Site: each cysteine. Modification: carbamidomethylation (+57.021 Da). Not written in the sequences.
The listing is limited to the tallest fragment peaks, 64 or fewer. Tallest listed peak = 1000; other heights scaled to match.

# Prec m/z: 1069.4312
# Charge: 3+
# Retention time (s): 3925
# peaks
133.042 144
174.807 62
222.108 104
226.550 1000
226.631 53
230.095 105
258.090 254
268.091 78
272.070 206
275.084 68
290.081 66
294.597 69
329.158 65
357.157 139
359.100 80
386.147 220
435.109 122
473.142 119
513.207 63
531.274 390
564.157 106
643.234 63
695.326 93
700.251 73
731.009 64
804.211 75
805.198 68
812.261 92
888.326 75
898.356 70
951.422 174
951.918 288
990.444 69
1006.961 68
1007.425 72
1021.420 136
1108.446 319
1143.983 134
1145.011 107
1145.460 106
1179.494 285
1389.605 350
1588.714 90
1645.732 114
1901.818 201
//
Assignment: [+42.0106]-SCCNPCVPCQPCGPTPLASSCNEPCVR [very likely, 90%]
Monoisotopic mass: 3205.2636 Da; Precursor mass error: +2.5 ppm; Share of listed intensity explained: 53%; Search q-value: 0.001; Measured neutral mass: 3205.272 Da; Order not shown by the fragments: S1-C2, C3-N4, P5-V7, P8-Q10, P11-T15, P16-L17, S20-E23, P24-R27
Peak annotations:
y4 531.274
y8 1021.420
y9 +S 1108.446
y10 +A 1179.494
y12 +PL 1389.605
y12++ 695.326
y17 1901.818
y17++ 951.422
y20++ +PCQ 1143.983
b2 +[+42.0106]-SC 290.081
b4 +CN 564.157
b2-H2O 272.070
b6-NH3 804.211
int PCV 357.157
int PCQ 386.147
int CCN 435.109
int PCQPC 643.234
int PCQPCG 700.251
Imm-C(cam) 133.042
y17++ iso1 951.918

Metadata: The digesting enzyme was trypsin. Analysis was carried out on Orbitrap Exploris 480.